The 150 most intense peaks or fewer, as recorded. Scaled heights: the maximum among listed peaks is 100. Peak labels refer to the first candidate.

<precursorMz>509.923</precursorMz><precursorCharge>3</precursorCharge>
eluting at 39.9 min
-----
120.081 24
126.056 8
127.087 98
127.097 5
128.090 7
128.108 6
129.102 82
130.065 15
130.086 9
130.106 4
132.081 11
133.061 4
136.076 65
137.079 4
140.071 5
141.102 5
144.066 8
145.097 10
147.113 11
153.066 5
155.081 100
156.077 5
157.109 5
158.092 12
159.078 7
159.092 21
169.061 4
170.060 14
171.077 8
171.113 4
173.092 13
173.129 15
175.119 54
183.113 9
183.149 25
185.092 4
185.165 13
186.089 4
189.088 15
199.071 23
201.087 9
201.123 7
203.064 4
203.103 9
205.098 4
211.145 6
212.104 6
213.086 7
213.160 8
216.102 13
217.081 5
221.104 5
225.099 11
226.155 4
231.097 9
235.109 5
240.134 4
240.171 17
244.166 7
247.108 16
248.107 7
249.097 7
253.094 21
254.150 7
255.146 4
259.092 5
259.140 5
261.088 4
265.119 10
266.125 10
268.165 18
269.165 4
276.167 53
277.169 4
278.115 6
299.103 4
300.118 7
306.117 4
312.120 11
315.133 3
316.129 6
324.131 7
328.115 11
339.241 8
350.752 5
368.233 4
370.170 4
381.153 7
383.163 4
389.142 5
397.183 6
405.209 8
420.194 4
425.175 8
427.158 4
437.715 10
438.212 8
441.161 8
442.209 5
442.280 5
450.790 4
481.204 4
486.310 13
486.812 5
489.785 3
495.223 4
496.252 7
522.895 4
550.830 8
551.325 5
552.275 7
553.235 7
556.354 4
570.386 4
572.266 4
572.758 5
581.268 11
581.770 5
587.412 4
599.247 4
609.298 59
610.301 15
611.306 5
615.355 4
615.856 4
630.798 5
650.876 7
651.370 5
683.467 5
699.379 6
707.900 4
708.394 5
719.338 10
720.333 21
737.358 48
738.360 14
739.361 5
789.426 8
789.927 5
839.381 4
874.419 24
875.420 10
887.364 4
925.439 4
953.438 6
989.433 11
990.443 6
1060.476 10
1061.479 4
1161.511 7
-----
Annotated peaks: 120.081 imm. F | 127.087 a2 | 128.090 a2 iso1 | 145.097 int. TA-CO | 155.081 b2 | 157.109 y1-H2O | 158.092 y1-NH3 | 173.092 int. TA | 173.129 int. VT-CO | 175.119 y1 | 183.113 int. VT-H2O | 183.149 int. PI-CO | 185.165 int. IV-CO | 186.089 int. QG | 201.123 int. VT | 203.103 int. ET-CO | 205.098 int. GF | 211.145 int. PI | 213.086 int. ET-H2O | 213.160 int. IV | 225.099 int. DH-CO | 231.097 int. ET | 240.171 a3 | 253.094 int. DH | 259.140 y2-NH3 | 266.125 int. HQ | 268.165 b3 | 276.167 y2 | 277.169 y2 iso1 | 324.131 int. ADH | 381.153 int. DHQ | 405.209 y3 | 425.175 int. TADH | 437.715 y7^2+ | 438.212 y7^2+ iso1 | 495.223 y8^2+ | 552.275 y4 | 572.266 y10-H2O^2+ | 572.758 y10-NH3^2+ | 581.268 y10^2+ | 581.770 y10^2+ iso1 | 609.298 y5 | 610.301 y5 iso1 | 611.306 y5 iso2 | 630.798 y11^2+ | 719.338 y6-H2O | 720.333 y6-NH3 | 737.358 y6 | 738.360 y6 iso1 | 739.361 y6 iso2 | 874.419 y7 | 875.420 y7 iso1 | 989.433 y8 | 990.443 y8 iso1 | 1060.476 y9 | 1061.479 y9 iso1
Candidate peptides:
#1 GPIVTADHQGFETR (prob. 99%)
Molecular formula: C66H102N20O22
Calculated monoisotopic mass: 1526.7478 Da
Observed mass: 1526.747 Da
Termini: one end was not made by the enzyme

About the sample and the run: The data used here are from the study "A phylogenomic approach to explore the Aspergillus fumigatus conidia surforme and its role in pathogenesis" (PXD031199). Sample details: material: conidial surface peptides (trypsin shaving); medium: potato dextrose agar. For digestion, trypsin was used. The mass spectrometer was Q Exactive HF.